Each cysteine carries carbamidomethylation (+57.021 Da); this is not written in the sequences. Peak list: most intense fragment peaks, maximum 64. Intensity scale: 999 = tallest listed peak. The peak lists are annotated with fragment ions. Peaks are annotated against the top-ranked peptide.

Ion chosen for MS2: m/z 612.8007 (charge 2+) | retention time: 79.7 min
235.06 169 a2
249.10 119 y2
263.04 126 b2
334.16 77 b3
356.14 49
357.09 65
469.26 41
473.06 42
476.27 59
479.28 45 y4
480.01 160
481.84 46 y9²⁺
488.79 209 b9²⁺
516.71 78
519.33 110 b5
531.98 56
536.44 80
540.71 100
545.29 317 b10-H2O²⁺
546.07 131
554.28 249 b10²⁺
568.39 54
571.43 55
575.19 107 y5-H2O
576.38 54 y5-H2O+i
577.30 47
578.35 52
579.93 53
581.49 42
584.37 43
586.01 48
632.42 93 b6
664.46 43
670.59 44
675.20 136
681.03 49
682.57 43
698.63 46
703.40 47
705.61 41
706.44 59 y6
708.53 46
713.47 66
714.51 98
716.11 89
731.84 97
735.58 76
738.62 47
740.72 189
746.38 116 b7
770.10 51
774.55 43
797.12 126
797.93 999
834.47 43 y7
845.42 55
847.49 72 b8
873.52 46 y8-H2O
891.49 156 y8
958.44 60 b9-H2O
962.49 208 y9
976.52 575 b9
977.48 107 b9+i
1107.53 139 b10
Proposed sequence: DFAGKINTEMV - 99%
PTMs: none | Formula: C53H85N13O18S | Theoretical neutral mass: 1223.5856 Da | Error: +1.0 ppm | Intensity explained: 47% | Bond coverage: 9 of 10 | Organism: Schizosaccharomyces pombe | Neutral mass: 1223.587 Da | Residues the ladder does not order: D1-F2

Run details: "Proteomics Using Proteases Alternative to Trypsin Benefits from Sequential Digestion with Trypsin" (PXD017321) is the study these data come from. Sample organism: Schizosaccharomyces pombe OY26. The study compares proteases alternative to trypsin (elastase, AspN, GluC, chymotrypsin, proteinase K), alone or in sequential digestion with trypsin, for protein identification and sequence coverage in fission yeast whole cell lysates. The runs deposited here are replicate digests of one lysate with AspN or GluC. The sample: strain: oy26; material: whole cell lysate; extract: in-gel digest with AspN. The protease here was Asp-N. MS/MS on LTQ Orbitrap Elite, fragmentation by CID. Expect fragment mass errors of up to 0.5 m/z.